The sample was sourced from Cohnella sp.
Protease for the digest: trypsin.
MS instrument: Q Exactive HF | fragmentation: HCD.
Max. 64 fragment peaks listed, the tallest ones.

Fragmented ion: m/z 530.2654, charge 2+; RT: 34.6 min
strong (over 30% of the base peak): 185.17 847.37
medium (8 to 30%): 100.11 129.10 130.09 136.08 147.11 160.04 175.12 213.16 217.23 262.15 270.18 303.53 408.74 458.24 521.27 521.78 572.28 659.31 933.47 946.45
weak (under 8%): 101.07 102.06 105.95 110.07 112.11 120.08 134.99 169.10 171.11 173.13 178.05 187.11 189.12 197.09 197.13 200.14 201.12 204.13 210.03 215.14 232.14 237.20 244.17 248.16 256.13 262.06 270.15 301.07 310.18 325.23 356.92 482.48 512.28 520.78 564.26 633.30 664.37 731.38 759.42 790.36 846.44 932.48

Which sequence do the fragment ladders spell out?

Precursor record: m/z 530.2654 | charge 2+ | neutral mass 1058.516 Da.

y ladder from the C-terminus, baseline water + proton = 19.018:
y1 175.12: +156.10 = R
y2 232.14: +57.02 = G
y4 458.24: +226.10 = a gap that could be E + P
y5 572.28: +114.04 = N
y6 659.31: +87.03 = S
y7 790.36: +131.05 = M
y8 847.37: +57.01 = G
y9 946.45: +99.08 = V
From the final y ion to the whole peptide (MH+): 113.07 = L/I

The b ladder begins at 1.007 (a proton) and is read from the N-terminus:
b2 213.16: +212.15 = a gap that could be L/I + V
b3 270.18: +57.02 = G

Partial sequence: LVGMSN{226.10}GR. Any L could be I.

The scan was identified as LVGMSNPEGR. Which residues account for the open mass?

The gap of 226.10 is PE, calculated 226.095.
Peptide mass: 1058.518 Da (calculated).

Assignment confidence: 0.99
Fragment ions:
Imm-E 102.06
y(1) 175.12
a(2) 185.17
b(2) 213.16
y(2) 232.14
b(3) 270.18
y(4) 458.24
p-H2O(2+) 521.27
y(5) 572.28
y(6) 659.31
y(7) 790.36
y(8) 847.37
y(9) 946.45